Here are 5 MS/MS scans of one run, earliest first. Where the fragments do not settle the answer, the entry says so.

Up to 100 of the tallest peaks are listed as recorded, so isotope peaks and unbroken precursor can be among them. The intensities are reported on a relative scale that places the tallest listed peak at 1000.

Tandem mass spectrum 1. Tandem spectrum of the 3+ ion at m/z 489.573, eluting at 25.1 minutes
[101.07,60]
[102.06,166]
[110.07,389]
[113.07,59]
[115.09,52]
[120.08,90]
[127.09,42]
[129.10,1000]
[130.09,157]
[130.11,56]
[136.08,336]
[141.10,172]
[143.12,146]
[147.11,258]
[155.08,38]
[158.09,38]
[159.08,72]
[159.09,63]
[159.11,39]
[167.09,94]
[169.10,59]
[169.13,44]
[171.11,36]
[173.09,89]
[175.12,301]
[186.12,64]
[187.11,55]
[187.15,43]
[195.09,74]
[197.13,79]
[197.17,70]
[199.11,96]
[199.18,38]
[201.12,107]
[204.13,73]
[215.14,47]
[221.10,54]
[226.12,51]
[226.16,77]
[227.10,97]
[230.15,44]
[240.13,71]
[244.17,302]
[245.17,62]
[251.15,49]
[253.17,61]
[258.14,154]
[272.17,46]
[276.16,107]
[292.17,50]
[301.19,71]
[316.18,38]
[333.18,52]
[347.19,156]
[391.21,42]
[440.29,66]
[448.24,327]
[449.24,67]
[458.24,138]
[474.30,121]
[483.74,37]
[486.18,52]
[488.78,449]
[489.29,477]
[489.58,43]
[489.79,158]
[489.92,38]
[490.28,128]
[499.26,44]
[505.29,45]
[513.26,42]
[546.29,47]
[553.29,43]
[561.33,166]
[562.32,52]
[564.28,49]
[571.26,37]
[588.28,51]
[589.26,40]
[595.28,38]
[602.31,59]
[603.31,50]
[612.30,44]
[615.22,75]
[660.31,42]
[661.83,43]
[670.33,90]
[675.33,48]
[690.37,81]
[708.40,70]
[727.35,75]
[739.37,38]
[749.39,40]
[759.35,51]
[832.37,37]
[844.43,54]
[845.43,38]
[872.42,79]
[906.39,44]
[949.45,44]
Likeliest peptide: YKPESD(+57.02)ELTAEK (prob. 60%) or YKPESDE(+57.02)LTAEK (prob. 5%) or anything else (prob. 35%)
These differ only in where the modification sits.
Peak identities (top candidate): 147.11 is y1 | 276.16 is y2 | 347.19 is y3 | 448.24 is y4 | 561.33 is y5 | 690.37 is y6 | 949.45 is y8 | 588.28 is y10++ | 292.17 is b2 | 906.39 is b7 | 129.10 is y1-H2O | 130.09 is y1-NH3 | 258.14 is y2-H2O | 486.18 is internal-PESD(+57.02) | 102.06 is imm(E) | 136.08 is imm(Y) | 130.11 is y1-H2O 13C | 449.24 is y4 13C

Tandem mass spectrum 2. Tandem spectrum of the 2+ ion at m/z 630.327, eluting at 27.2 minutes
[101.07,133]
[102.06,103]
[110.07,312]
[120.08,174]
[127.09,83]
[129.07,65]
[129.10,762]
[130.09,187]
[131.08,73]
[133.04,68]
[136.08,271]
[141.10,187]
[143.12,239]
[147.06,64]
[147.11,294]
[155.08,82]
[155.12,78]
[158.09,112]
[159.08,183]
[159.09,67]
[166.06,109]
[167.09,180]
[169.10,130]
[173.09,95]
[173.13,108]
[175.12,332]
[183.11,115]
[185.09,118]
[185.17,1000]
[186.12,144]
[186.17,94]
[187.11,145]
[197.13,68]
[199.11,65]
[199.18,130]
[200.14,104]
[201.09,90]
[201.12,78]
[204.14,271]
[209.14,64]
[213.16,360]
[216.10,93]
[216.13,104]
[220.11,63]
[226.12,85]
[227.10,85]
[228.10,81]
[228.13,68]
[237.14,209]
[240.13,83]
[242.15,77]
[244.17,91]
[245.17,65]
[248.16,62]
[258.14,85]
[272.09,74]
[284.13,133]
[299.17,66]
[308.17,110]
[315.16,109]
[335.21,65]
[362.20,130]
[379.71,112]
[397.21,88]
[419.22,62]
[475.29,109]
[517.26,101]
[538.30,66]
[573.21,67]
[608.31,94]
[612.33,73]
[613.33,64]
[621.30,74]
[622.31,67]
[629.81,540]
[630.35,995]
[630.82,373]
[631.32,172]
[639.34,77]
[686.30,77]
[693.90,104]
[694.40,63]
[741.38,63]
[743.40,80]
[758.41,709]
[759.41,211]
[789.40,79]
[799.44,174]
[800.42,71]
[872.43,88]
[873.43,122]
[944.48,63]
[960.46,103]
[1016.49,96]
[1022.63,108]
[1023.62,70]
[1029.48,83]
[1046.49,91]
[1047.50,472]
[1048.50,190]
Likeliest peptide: LVSSDPE(+57.02)INTK (prob. 75%) or anything else (prob. 25%)
Peak identities: 147.11 is y1 | 248.16 is y2 | 362.20 is y3 | 475.29 is y4 | 758.41 is y6 | 379.71 is y6++ | 873.43 is y7 | 960.46 is y8 | 1047.50 is y9 | 213.16 is b2 | 129.10 is y1-H2O | 130.09 is y1-NH3 | 741.38 is y6-NH3 | 1029.48 is y9-H2O | 185.17 is a2 | 397.21 is internal-PE(+57.02)I | 186.17 is a2 13C | 759.41 is y6 13C | 1048.50 is y9 13C

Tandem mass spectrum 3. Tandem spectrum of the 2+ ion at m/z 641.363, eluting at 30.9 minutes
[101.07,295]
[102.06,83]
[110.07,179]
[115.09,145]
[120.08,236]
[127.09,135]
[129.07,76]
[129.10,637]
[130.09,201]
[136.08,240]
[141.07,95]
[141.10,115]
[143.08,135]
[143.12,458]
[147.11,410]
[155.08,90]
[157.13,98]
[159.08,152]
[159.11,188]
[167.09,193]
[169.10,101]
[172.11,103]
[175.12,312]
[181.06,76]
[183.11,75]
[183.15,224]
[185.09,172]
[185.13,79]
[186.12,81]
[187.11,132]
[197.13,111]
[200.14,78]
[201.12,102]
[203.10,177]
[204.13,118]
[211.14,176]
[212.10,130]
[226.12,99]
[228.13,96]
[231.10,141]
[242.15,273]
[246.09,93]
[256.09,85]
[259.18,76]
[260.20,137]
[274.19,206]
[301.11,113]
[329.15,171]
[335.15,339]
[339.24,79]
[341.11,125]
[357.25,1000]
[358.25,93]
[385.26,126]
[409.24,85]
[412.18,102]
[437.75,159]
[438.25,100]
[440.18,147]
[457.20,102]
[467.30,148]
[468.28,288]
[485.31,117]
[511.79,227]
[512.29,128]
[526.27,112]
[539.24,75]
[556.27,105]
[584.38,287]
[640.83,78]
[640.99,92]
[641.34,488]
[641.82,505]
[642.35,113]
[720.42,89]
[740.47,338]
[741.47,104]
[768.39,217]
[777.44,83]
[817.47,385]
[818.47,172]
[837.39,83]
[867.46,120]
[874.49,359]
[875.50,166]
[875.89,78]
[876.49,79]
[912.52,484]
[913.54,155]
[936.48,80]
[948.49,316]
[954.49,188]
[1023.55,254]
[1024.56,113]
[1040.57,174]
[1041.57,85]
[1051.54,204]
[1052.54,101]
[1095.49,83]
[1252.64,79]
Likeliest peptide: AGIQD(+57.02)GVVQPLK (prob. 75%) or anything else (prob. 25%)
Peak identities: 147.11 is y1 | 260.20 is y2 | 357.25 is y3 | 485.31 is y4 | 584.38 is y5 | 740.47 is y7 | 912.52 is y8 | 1040.57 is y9 | 129.07 is b2 | 242.15 is b3 | 129.10 is y1-H2O | 130.09 is y1-NH3 | 339.24 is y3-H2O | 468.28 is y4-NH3 | 1023.55 is y9-NH3 | 511.79 is y9-H2O++ | 101.07 is a2 | 329.15 is internal-D(+57.02)GV | 457.20 is internal-QD(+57.02)GV | 358.25 is y3 13C | 512.29 is y9-H2O++ 13C | 741.47 is y7 13C | 1024.56 is y9-NH3 13C | 1041.57 is y9 13C

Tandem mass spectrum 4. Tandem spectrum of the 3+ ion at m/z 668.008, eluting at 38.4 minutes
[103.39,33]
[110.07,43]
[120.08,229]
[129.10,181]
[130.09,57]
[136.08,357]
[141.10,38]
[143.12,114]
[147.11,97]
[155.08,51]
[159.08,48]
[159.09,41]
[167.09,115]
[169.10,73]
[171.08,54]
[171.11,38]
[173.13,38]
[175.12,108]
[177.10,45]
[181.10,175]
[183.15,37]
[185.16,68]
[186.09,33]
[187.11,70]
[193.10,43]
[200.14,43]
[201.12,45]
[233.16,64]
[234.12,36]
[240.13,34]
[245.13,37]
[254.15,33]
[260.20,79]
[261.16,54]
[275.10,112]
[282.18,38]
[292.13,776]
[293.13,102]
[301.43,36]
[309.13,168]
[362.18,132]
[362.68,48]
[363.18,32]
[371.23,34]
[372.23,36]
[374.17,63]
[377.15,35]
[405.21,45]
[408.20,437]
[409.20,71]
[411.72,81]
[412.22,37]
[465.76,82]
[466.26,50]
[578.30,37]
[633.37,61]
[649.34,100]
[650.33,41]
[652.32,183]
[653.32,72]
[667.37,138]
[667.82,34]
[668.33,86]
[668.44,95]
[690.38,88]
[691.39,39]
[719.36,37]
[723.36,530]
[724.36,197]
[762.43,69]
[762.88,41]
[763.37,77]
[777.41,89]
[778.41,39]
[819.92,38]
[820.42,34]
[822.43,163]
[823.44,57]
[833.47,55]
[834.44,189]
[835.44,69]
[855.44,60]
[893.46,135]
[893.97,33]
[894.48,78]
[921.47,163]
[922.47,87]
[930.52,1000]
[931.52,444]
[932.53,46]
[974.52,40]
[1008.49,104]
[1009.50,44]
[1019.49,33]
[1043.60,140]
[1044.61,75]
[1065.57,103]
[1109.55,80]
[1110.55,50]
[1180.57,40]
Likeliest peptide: (+57.02)-HNVPFAVATSSGSGPFELK (prob. 40%) or H(+57.02)NVPFAVATSSGSGPFELK (prob. 30%) or anything else (prob. 30%)
These differ only in where the modification sits.
Peak identities (top candidate): 147.11 is y1 | 260.20 is y2 | 633.37 is y5 | 690.38 is y6 | 777.41 is y7 | 834.44 is y8 | 921.47 is y9 | 1008.49 is y10 | 1109.55 is y11 | 1180.57 is y12 | 309.13 is b2 | 408.20 is b3 | 652.32 is b5 | 723.36 is b6 | 362.18 is b6++ | 822.43 is b7 | 411.72 is b7++ | 893.46 is b8 | 129.10 is y1-H2O | 130.09 is y1-NH3 | 371.23 is y3-H2O | 167.09 is a1 | 374.17 is internal-PFE | 110.07 is imm(H) | 120.08 is imm(F) | 362.68 is b6++ 13C | 409.20 is b3 13C | 412.22 is b7++ 13C | 691.39 is y6 13C | 724.36 is b6 13C | 778.41 is y7 13C | 835.44 is y8 13C | 922.47 is y9 13C | 1110.55 is y11 13C

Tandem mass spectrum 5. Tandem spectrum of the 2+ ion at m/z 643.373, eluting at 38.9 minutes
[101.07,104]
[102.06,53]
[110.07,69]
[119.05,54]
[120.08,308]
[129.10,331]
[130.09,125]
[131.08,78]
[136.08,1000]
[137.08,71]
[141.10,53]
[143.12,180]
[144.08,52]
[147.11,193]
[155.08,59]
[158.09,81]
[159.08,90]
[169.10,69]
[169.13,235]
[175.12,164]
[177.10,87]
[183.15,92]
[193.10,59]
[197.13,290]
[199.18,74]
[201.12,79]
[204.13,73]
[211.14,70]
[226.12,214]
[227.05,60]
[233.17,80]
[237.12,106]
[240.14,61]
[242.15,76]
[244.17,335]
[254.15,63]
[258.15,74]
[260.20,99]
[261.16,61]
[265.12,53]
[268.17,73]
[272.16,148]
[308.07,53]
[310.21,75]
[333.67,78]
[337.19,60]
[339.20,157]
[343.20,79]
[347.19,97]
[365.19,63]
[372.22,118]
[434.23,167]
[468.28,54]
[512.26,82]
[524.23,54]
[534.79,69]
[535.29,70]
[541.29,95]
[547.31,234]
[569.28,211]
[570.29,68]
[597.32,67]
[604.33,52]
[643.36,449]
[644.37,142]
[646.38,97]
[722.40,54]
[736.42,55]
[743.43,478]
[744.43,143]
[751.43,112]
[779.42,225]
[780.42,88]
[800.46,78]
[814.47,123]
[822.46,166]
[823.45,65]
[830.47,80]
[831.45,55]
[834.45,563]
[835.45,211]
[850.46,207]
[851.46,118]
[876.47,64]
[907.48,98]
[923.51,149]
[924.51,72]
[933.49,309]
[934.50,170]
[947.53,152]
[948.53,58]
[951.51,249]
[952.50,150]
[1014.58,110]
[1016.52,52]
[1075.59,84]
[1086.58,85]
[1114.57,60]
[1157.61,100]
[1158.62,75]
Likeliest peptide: (+57.02)-TLAILQIEAEK (prob. 35%) or anything else (prob. 65%)
Peak identities: 147.11 is y1 | 347.19 is y3 | 830.47 is y7 | 1014.58 is y9 | 159.08 is b1 | 272.16 is b2 | 343.20 is b3 | 129.10 is y1-H2O | 130.09 is y1-NH3 | 258.15 is y2-H2O | 254.15 is b2-H2O | 131.08 is a1 | 244.17 is a2 | 101.07 is imm(Q) | 102.06 is imm(E)

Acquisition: The sample is from Equus caballus. Embryo samples concentrated on 10K Amicon filters, short SDS-PAGE, in-gel reduction, alkylation, LysC and trypsin digestion; nano-LC on a 50 cm C18 EasySpray column coupled to a Q Exactive HF-X, data-dependent acquisition, MaxQuant analysis. Sample details: material: embryo (conceptus). Proteins were cut into peptides with trypsin. Method used for fragmentation: HCD.